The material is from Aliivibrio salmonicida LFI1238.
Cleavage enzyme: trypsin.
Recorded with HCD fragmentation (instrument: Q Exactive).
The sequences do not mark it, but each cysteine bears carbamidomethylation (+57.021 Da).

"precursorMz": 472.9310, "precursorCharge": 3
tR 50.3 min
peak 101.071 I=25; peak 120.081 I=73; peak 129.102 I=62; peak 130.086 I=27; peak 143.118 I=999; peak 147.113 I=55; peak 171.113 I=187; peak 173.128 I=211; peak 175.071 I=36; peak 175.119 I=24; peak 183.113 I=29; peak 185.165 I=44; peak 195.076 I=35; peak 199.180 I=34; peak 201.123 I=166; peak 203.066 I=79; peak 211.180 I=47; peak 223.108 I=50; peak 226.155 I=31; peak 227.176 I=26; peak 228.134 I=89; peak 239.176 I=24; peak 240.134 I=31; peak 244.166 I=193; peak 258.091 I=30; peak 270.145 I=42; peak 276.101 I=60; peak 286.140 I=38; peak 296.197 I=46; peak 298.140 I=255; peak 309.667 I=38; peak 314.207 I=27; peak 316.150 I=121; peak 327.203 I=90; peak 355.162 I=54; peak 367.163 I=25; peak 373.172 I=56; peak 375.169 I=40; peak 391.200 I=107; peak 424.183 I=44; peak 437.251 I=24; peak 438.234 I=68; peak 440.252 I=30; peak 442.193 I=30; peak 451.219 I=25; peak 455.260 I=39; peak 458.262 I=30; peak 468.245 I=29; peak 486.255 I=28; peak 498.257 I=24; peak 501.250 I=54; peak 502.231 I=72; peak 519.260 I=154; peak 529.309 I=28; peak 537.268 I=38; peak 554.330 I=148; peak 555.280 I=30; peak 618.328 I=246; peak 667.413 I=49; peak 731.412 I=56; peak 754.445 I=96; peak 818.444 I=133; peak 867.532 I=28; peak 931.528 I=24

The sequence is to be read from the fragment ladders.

The uncharged mass of the precursor at m/z 472.9310 (3+) is 1415.771 Da.

Beginning at water plus a proton (19.018), read the y ions from the C-terminus:
y1 147.113: +128.095 = K
y2 244.166: +97.053 = P
y3 391.200: +147.034 = M(+15.99)
y4 519.260: +128.060 = Q
y5 618.328: +99.068 = V
y6 731.412: +113.084 = L/I
y7 818.444: +87.032 = S
y8 931.528: +113.084 = L/I
MH+ exceeds the last y ion by 485.25, corresponding to a gap that this step does not resolve

The b series is read from the N-terminus and starts from a proton (1.007):
b2 171.113: +170.106 = tentatively A + V, or G + L/I, order unknown
b3 286.140: +115.027 = D
b4 373.172: +87.032 = S
b5 486.255: +113.083 = L/I

Partial sequence: {170.106}DSLLSLVQM(ox)PK. Read L as L or I.

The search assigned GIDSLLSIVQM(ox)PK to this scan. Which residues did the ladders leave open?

170.106: GI, 170.106 by calculation
Its calculated mass is 1415.769 Da, and the precursor gives 1415.771.

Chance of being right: 0.99
Peak identities:
101.071	immonium Q
129.102	y1-H2O
130.086	y1-NH3
143.118	a2
147.113	y1
171.113	b2
173.128	int SL-CO
175.071	int DS-CO
183.113	int SL-H2O
199.180	int LL-CO
201.123	int SL
203.066	int DS
226.155	y2-H2O
227.176	int LL
228.134	int VQ
244.166	y2
276.101	int QM(ox)
286.140	b3
296.197	int SLL-H2O
298.140	int IDS-H2O
309.667	y5²⁺
314.207	int SLL
316.150	int IDS
327.203	y3-CH4SO
355.162	b4-H2O
373.172	b4
375.169	int VQM(ox)
391.200	y3
455.260	y4-CH4SO
458.262	a5
468.245	b5-H2O
486.255	b5
501.250	y4-H2O
502.231	y4-NH3
519.260	y4
554.330	y5-CH4SO
618.328	y5
667.413	y6-CH4SO
731.412	y6
754.445	y7-CH4SO
818.444	y7
867.532	y8-CH4SO
931.528	y8